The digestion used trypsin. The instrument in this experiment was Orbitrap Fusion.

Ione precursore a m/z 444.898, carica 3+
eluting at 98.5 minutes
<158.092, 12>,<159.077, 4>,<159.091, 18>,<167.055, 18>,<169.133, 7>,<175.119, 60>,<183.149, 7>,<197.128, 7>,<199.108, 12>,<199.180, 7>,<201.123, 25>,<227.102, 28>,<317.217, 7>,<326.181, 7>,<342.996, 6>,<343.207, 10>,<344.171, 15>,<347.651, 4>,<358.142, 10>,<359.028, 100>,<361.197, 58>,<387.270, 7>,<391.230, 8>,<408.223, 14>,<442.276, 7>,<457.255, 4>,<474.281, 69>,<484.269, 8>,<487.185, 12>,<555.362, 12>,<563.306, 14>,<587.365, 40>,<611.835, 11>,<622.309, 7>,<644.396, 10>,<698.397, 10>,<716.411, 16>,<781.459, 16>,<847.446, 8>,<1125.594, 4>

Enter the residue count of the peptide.
Its length is 10 residues.

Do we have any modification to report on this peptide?
No.

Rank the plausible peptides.
MKPEMELLWR [99%]

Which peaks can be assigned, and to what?
158.092 (y1-NH3) | 159.091 (Imm-W) | 175.119 (y1) | 199.108 (int(PE-CO)) | 227.102 (int(PE)) | 344.171 (y2-NH3) | 358.142 (int(PEM)) | 361.197 (y2) | 457.255 (y3-NH3) | 474.281 (y3) | 487.185 (int(PEME)) | 587.365 (y4) | 698.397 (y5-H2O) | 716.411 (y5) | 847.446 (y6)

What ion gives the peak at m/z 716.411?
m/z 716.411 is due to y5, that is, the last 5 residues (ELLWR), charge 1+.

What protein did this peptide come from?
SMODS and SLOG-associating 2TM effector domain-containing protein (HW564_12305, A0A850LJM4, Ruegeria pomeroyi), residues 1 to 10.